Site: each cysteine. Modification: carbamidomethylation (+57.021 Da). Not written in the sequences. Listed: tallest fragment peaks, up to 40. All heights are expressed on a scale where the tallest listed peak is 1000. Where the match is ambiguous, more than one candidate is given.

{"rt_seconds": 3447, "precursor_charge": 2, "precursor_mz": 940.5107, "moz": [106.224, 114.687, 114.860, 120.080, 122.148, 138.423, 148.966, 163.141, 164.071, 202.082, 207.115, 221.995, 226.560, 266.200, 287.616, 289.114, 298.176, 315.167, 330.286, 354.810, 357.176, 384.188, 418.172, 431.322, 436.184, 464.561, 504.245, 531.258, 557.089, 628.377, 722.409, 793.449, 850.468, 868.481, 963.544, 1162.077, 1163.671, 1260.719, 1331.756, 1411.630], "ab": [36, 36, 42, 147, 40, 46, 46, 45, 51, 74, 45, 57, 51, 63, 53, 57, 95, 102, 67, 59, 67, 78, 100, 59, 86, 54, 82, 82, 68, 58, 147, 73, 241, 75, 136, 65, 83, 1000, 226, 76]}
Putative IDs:
#1 FSNSLAPSIIGASLEVFK: fairly confident
Modified residues: none | Monoisotopic mass: 1879.0091 Da | Precursor error: -1.2 ppm | Share of listed intensity explained: 66% | Source protein: 2-amino-3-ketobutyrate coenzyme A ligase (kbl, A0A2G9II59) | Protein positions: 270-287 | Measured neutral mass: 1879.007 Da | Termini: one end was not made by the enzyme
Fragment assignments:
120.080,immonium F
202.082,int SN
207.115,a2+
289.114,int SNS
298.176,int PSI
315.167,int NSL
418.172,b4-H2O+
436.184,b4+
531.258,b5-H2O+
722.409,y6+
793.449,y7+
850.468,y8+
963.544,y9+
1163.671,y11+
1260.719,y12+
1331.756,y13+

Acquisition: Origin (species): Prevotella intermedia ATCC 25611 = DSM 20706. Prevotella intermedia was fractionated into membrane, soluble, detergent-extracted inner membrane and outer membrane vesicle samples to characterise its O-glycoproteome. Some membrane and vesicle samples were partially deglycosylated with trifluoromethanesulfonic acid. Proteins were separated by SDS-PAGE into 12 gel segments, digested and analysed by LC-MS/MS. Recorded for this sample: strain: ATCC 25611. The proteins had been digested by trypsin. For these measurements the instrument was Orbitrap Fusion Lumos.